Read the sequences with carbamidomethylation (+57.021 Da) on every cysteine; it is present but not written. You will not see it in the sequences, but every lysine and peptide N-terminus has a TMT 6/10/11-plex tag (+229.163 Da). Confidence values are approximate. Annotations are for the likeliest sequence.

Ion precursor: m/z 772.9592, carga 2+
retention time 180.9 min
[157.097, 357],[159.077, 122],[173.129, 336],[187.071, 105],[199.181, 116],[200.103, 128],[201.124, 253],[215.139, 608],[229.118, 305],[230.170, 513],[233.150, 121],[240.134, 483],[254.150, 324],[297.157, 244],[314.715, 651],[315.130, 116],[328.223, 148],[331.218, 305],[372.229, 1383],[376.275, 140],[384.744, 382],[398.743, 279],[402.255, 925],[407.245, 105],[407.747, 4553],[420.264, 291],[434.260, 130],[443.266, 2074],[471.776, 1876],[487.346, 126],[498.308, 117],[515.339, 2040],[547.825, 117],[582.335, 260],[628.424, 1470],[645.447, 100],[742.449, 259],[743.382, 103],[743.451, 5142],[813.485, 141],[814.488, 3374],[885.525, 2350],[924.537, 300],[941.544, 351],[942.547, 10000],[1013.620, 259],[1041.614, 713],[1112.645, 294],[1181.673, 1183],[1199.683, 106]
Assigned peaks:
  942.547 b8
  743.451 b5
  814.488 b6
  885.525 b7
  515.339 b3
  628.424 b4
  1181.673 b11-H2O
  402.255 b2
  1041.614 b9
  215.139 y2-H2O
  230.170 whole tag
  157.097 internal-GV
  173.129 internal-SL-CO
  229.118 internal-LD
  331.218 b1
  924.537 b8-H2O
  1112.645 b10
  1013.620 a9
  201.124 internal-SL
  328.223 y3-H2O
  200.103 internal-AAG
  487.346 a3
  159.077 internal-AS
  233.150 y2
  315.130 internal-DAAG
  1199.683 b11
  187.071 internal-DA
Candidates, best first:
1. TALLDAAGVASLLT	0.99
Formula: C66[13C]4H122N15[15N]O22
Precursor mass error: +0.9 ppm
Share of listed intensity explained: 69%
Cleavages seen: 12 of 13
Species: Homo sapiens
Precursor neutral mass: 1543.904 Da
Peptide ends: one end was not made by the enzyme

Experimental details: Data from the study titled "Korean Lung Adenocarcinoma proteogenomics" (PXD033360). The biological material was derived from Homo sapiens. Conditions of this sample: material: lung tissue; clinical group: never-smoker lung adenocarcinoma without EGFR or ALK alteration; extract: tryptic peptides, high-pH reversed-phase fraction, global proteome; fraction: 19. enzyme=trypsin. Run on Q Exactive, fragmented with HCD.